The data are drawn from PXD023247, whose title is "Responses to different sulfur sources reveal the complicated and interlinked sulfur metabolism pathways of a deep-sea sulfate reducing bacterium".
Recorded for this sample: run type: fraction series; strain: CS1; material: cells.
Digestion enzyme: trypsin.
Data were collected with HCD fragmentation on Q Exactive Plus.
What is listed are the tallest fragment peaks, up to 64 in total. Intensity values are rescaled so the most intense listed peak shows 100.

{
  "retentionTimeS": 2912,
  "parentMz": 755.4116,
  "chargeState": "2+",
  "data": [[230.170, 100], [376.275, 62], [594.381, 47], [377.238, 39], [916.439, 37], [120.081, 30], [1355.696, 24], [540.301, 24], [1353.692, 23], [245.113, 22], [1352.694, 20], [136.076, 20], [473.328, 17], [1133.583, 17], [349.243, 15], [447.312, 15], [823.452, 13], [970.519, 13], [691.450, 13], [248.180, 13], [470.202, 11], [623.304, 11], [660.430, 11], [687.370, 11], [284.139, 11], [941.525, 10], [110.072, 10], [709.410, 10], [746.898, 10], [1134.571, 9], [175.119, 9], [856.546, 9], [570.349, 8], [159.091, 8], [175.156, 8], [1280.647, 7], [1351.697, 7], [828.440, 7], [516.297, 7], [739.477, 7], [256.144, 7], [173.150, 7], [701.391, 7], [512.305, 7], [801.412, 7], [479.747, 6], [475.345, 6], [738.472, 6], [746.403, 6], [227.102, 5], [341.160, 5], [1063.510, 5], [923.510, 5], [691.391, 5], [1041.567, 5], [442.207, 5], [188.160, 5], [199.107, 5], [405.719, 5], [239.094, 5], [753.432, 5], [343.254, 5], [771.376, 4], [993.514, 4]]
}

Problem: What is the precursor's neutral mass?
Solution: 1508.809 Da, obtained as 2 × (m/z − 1.00728).

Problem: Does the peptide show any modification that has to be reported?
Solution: Yes, the peptide bears a TMT 6/10/11-plex tag on the N-terminus and a TMT 6/10/11-plex tag on K8.

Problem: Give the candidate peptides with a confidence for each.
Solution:
- (+229.16)-FYFNDFAK(+229.16)	99%

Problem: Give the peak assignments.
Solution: 120.08 [imm. F], 136.08 [imm. Y], 230.17 [cleaved tag], 349.24 [a1], 376.28 [y1], 377.24 [b1], 447.31 [y2], 512.31 [a2], 540.30 [b2], 594.38 [y3], 687.37 [b3], 691.39 [y4-H2O], 709.41 [y4], 746.40 [precursor-H2O++], 746.90 [precursor-NH3++], 801.41 [b4], 823.45 [y5], 916.44 [b5], 970.52 [y6], 1063.51 [b6], 1133.58 [y7]